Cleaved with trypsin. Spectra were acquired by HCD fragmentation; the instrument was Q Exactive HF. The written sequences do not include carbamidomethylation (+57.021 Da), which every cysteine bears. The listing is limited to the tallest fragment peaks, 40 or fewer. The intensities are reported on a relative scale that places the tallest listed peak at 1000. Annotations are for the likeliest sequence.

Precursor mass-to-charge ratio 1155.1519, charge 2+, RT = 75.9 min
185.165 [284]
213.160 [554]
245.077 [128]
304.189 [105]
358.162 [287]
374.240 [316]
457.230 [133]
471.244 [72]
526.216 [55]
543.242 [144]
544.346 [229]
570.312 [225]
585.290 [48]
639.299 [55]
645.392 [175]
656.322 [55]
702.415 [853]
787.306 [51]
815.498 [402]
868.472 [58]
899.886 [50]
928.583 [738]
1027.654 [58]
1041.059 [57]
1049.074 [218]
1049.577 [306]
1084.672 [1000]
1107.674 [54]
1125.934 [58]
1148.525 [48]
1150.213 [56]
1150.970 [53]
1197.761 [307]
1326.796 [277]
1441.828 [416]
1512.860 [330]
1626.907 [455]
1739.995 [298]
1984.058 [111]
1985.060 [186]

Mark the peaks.
374.240: y4; 544.346: y6 +GI; 645.392: y7 +T; 702.415: y8 +G; 815.498: y9 +I; 928.583: y10 +L; 1027.654: y11 +V; 1084.672: y12 +G; 1197.761: y13 +I; 1326.796: y14 +E; 1441.828: y15 +D; 1512.860: y16 +A; 1626.907: y17 +N; 1739.995: y18 +L; 1984.058: y20 +N(+0.98)E; 1049.074: y21++ +I; 213.160: b2 +LV; 570.312: b5 +IN(+0.98)E; 868.472: b8 +LNA; 185.165: a2; 245.077: internal N(+0.98)E; 358.162: internal IN(+0.98)E; 457.230: internal VIN(+0.98)E; 471.244: internal IN(+0.98)EL; 1049.577: y21++ isotope; 1985.060: y20 isotope

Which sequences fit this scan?
LVIN(+0.98)ELNADEIGVLIGTGIGGLK
Confidence: 95%